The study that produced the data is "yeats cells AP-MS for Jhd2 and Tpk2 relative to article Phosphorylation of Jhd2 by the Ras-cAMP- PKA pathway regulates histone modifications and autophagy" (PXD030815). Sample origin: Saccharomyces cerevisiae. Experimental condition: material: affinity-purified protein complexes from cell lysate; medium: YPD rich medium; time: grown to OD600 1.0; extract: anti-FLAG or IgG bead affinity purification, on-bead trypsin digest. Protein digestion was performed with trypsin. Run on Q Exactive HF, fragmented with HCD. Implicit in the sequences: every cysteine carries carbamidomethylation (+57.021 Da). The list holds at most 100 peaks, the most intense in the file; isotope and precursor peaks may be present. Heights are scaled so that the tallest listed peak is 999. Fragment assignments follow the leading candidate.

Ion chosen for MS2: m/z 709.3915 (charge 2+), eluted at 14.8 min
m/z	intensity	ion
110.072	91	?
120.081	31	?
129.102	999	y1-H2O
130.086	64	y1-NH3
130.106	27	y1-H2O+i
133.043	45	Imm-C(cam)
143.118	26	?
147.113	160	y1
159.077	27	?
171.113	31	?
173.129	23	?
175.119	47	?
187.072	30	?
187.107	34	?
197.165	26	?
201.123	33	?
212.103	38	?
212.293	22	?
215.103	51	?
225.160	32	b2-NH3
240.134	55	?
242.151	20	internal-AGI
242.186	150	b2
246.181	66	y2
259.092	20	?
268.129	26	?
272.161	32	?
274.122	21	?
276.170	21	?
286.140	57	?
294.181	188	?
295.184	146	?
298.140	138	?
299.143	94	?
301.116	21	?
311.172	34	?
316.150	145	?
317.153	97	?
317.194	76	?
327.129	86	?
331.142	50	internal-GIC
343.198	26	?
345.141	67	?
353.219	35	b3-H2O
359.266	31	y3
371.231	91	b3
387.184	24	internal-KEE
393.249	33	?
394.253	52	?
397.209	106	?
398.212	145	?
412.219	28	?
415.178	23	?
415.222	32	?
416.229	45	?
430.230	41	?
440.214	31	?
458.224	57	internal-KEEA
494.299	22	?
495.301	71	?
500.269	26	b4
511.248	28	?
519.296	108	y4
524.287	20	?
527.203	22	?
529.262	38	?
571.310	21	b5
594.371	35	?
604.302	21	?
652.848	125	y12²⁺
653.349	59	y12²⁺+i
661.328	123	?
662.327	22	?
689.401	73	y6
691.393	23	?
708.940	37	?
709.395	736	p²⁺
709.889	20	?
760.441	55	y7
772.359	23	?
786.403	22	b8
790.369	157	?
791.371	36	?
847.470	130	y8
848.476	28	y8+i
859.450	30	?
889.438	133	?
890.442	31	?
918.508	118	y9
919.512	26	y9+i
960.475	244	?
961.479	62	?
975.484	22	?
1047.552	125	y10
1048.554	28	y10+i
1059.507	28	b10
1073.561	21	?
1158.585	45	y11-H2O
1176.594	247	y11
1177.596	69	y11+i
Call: LKEEASAGICLVK
Match probability: 99%
Monoisotopic mass: 1416.7647 Da
Precursor error: +2.7 ppm
Explained intensity: 52%
Backbone bonds with an ion: 12 of 12
Order not shown by the fragments: none